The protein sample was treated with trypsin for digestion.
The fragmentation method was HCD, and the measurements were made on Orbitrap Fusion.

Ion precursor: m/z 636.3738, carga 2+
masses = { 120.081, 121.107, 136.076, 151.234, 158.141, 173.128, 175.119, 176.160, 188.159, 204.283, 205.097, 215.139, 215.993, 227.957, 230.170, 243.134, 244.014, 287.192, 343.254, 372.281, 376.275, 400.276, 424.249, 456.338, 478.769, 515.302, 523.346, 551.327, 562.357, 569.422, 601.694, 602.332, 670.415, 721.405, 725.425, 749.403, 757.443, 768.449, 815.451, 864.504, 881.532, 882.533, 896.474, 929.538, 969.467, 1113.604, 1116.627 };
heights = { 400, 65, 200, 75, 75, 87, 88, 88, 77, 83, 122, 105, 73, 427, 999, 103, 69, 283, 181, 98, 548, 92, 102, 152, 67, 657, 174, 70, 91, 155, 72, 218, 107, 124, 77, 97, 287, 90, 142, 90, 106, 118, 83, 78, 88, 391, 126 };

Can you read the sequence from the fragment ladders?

The precursor ion at m/z 636.3738 carries charge 2+, so its neutral mass is 1270.733 Da.

Beginning at water plus a proton (19.018), read the y ions from the C-terminus:
y1 376.275: +357.257 = K(+229.16)
y2 523.346: +147.071 = F
y3 670.415: +147.069 = F
y4 757.443: +87.028 = S
Last y -> MH+ (whole peptide): 514.30 = a mass that would fit E + R, or V + W, after taking off the terminal +229.16

With a proton (1.007) as the starting point, the b ladder from the N-terminus reads:
b1 287.192: +286.185 = G with the terminal +229.16
b2 400.276: +113.084 = L/I
b3 515.302: +115.026 = D
b4 602.332: +87.030 = S
b5 749.403: +147.071 = F
b6 896.474: +147.071 = F
MH+ - H2O - last b ion: 357.26 = K(+229.16)

Match = [+229.1629]-GIDSFFK[+229.1629], mass (calc.) = 1270.733 Da. The masses do not tell L from I, so that choice is not read from the ladders.

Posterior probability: 99%
Peak labels: 376.275 is y1; 523.346 is y2; 670.415 is y3; 757.443 is y4; 287.192 is b1; 400.276 is b2; 515.302 is b3; 602.332 is b4; 749.403 is b5; 896.474 is b6; 372.281 is a2; 721.405 is a5; 120.081 is imm(F); 230.170 is tag ion